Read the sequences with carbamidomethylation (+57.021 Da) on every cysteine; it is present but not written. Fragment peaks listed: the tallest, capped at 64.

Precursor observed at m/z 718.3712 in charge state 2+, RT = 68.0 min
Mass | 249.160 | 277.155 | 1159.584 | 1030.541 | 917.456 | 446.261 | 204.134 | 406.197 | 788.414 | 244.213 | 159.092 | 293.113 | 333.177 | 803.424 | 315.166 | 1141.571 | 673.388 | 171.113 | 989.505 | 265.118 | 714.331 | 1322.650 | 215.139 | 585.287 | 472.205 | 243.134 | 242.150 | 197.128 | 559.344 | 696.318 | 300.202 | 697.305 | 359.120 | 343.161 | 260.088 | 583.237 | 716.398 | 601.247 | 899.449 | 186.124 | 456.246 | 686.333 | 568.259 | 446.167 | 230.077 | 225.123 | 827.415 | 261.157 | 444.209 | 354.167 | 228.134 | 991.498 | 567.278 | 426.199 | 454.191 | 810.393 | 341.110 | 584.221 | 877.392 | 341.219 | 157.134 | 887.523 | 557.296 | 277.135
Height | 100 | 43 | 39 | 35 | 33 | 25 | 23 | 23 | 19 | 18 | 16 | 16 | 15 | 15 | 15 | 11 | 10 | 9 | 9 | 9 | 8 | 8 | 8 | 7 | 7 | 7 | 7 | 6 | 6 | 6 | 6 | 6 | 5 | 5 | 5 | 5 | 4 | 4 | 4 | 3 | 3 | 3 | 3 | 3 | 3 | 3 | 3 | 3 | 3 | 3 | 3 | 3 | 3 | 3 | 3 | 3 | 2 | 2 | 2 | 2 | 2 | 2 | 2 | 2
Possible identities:
  LYELEDNILEGK (confident)
PTMs: none; Calculated mass: 1434.7242 Da; Precursor mass error: +2.5 ppm; Cleavages seen: 10 of 11; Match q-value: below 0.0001; Precursor neutral mass: 1434.728 Da; Order taken from the database: G11-K12
Annotation: 186.124 -> y2-H2O, 204.134 -> y2, 215.139 -> EL-CO internal, 225.123 -> EL-H2O internal, 228.134 -> NI internal, 230.077 -> DN internal, 243.134 -> EL internal, 249.160 -> a2, 265.118 -> YE-CO internal, 277.155 -> b2, 293.113 -> YE internal, 315.166 -> y3-H2O, 333.177 -> y3, 341.110 -> EDN-H2O internal, 341.219 -> NIL internal, 343.161 -> DNI internal, 359.120 -> EDN internal, 406.197 -> b3, 446.261 -> y4, 456.246 -> DNIL internal, 472.205 -> LEDN internal, 559.344 -> y5, 673.388 -> y6, 788.414 -> y7, 877.392 -> b7, 899.449 -> y8-H2O, 917.456 -> y8, 1030.541 -> y9, 1141.571 -> y10-H2O, 1159.584 -> y10, 1322.650 -> y11

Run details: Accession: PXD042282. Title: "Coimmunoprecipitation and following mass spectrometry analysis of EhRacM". Sampled organism(s): Entamoeba histolytica HM-1:IMSS. Sample details: strain: HM-1:IMSS; material: trophozoites; genotype: HA-EhRacM overexpression; treatment: DSP crosslinking; medium: BIS medium; extract: anti-HA co-immunoprecipitation eluate. The protease used was trypsin. Mass spectrometer: Orbitrap Fusion Lumos.